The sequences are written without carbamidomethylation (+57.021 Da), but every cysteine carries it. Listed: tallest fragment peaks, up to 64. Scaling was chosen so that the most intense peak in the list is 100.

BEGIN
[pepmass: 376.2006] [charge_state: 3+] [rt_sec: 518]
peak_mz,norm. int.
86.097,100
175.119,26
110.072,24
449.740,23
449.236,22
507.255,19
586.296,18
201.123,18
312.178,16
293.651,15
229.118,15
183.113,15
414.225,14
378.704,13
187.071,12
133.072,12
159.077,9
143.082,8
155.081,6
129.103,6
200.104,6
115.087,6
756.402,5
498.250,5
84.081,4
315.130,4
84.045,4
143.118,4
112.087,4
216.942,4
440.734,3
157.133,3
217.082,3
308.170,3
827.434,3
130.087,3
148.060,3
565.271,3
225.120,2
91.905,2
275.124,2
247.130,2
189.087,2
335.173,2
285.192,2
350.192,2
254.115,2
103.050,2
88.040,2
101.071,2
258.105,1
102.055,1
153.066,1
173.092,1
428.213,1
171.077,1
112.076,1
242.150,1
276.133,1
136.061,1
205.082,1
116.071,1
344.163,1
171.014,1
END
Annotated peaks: 175.119 [y1 +R], 312.178 [y2 +H], 449.236 [y3 +H], 225.120 [y3++], 586.296 [y4 +H], 293.651 [y4++], 350.192 [y5++ +L], 756.402 [y6 +G], 378.704 [y6++], 827.434 [y7 +A], 414.225 [y7++], 449.740 [y8++ +A], 507.255 [y9++ +D], 229.118 [b2 +LD], 428.213 [b5 +AAG], 498.250 [y9-H2O++], 201.123 [a2], 115.087 [internal AA-CO], 143.082 [internal AA], 159.077 [internal DA-CO], 187.071 [internal DA], 200.104 [internal AAG], 242.150 [internal AGL], 247.130 [internal HH-CO], 275.124 [internal HH], 308.170 [internal GLH], 315.130 [internal DAAG], 86.097 [imm. L/I], 88.040 [imm. D], 110.072 [imm. H], 112.087 [imm. R-NH3]
Suggested sequence: LDAAGLHHHR, 0.99
Modified residues: none
Formula: C48H75N19O13
Calculated monoisotopic mass: 1125.5792 Da
Precursor error: +0.7 ppm
Explained intensity: 80%
Bonds covered: 9 of 9
Source protein: Axin-1 (AXIN1, O15169)
Protein positions: 524-533
Taxon: Homo sapiens
Measured neutral mass: 1125.580 Da
Residues the ladder does not order: none

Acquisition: Derived from Homo sapiens. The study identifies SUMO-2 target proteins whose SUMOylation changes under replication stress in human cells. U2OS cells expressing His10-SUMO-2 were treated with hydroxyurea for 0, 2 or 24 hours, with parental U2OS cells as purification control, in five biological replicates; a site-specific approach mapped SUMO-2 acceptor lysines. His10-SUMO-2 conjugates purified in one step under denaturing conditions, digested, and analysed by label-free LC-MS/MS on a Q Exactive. Cleaved with trypsin. Frag. method: HCD.